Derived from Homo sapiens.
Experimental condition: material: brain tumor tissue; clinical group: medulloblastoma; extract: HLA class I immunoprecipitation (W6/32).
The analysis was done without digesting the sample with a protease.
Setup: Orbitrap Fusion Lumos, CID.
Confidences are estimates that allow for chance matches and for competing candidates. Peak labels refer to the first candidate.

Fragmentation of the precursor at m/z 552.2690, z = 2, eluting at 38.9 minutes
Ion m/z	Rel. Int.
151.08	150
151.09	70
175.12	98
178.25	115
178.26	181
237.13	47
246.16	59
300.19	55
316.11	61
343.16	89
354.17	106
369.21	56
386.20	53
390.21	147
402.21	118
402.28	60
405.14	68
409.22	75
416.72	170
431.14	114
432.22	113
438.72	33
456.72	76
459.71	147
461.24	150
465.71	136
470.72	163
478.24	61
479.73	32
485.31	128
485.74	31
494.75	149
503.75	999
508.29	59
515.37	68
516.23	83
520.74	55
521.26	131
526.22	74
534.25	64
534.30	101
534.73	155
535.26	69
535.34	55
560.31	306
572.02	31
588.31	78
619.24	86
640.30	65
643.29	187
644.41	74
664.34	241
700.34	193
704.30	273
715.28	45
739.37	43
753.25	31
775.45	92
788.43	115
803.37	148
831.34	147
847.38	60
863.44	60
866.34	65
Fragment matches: y5 560.31, b6 643.29, y4 461.24, y7 788.43, b4 431.14, y1 175.12, b5-H2O 526.22, b3 316.11, y2 246.16
Ranking:
- DAEDIVNTAR (0.99)
Modifications: none | Elemental formula: C44H74N14O19 | Calculated mass: 1102.5255 Da | Explained intensity: 16% | Cleavages seen: 6 of 9 | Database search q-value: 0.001 | Precursor neutral mass: 1102.523 Da | Order not fixed by the main ion series: D1-E3, N7-T8